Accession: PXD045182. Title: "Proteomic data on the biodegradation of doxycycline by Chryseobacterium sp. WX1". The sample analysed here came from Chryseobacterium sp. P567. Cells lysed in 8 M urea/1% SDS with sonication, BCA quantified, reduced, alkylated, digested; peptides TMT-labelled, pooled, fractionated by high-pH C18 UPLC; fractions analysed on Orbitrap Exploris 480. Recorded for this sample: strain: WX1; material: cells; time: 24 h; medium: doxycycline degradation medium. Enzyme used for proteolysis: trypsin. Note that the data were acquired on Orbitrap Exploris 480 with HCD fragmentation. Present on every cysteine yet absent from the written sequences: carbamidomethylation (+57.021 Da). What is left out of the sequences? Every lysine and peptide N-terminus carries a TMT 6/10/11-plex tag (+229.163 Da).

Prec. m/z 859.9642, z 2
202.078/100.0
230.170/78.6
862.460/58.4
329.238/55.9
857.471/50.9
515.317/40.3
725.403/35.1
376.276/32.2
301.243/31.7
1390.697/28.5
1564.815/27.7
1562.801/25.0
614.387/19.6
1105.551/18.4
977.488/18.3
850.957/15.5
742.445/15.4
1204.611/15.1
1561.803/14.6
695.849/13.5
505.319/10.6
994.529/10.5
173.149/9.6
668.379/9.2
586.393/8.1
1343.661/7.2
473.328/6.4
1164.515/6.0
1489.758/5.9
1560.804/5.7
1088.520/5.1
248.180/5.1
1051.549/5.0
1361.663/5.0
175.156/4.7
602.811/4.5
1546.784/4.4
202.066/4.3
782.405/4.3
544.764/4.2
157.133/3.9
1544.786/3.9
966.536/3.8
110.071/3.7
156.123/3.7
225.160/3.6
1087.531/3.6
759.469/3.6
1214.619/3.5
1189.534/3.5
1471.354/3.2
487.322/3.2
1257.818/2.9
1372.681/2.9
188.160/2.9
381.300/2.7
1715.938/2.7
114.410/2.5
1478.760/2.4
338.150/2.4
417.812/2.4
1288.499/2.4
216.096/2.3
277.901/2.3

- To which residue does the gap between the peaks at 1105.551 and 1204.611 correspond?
  The spacing of 99.060 matches valine (V), whose residue mass is 99.068.

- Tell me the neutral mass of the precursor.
  1717.914 Da. Working: subtract the proton mass 1.00728 from the m/z, then multiply by 2.

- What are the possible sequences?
  - VWVQDHGYEK (99%)

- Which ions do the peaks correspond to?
  230.170,intact tag
862.460,y5
329.238,b1
857.471,b5
515.317,b2
725.403,y4
376.276,y1
301.243,a1
1390.697,y9
614.387,b3
1105.551,y7
977.488,y6
850.957,parent-18^2
742.445,b4
1204.611,y8
695.849,y9^2
505.319,y2
994.529,b6
668.379,y3
586.393,a3
1343.661,b9
1088.520,y7-17
1051.549,b7
602.811,y8^2
544.764,y7-17^2
966.536,a6
110.071,H immonium
1087.531,y7-18
1214.619,b8
487.322,a2
1372.681,y9-18

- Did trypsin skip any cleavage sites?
  None.